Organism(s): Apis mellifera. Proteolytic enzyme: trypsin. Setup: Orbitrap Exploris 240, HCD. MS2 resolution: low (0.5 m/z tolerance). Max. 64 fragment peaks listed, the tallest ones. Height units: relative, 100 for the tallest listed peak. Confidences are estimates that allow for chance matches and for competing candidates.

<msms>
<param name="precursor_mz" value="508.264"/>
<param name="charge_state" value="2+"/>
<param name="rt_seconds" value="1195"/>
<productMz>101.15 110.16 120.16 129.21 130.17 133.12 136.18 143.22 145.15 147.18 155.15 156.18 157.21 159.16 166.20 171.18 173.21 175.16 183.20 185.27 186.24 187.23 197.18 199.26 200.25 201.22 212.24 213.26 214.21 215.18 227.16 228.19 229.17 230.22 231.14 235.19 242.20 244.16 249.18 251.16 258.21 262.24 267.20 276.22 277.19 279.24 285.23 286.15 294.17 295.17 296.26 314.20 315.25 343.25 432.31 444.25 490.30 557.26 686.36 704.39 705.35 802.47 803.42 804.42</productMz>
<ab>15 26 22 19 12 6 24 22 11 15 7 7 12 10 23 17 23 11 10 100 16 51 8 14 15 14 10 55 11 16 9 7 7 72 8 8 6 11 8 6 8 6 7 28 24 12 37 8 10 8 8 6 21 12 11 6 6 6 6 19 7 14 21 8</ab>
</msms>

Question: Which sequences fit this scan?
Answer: VLVGTNFHE - 98%

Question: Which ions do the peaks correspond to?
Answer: 110.16 -> immonium H; 120.16 -> immonium F; 185.27 -> a_2; 213.26 -> b_2; 267.20 -> y_2-H2O; 285.23 -> y_2; 294.17 -> b_3-H2O; 432.31 -> y_3; 686.36 -> y_6-H2O; 704.39 -> y_6; 705.35 -> y_6 isotope; 803.42 -> y_7; 804.42 -> y_7 isotope

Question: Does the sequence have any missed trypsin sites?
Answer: No, none.

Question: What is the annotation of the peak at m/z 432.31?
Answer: The peak at m/z 432.31 comes from y_3, that is, the last 3 residues (FHE), charge 1+.

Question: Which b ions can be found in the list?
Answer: b2.

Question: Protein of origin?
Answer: Protein disulfide-isomerase (LOC551435, A0A7M7SQD3), residues 369 to 377.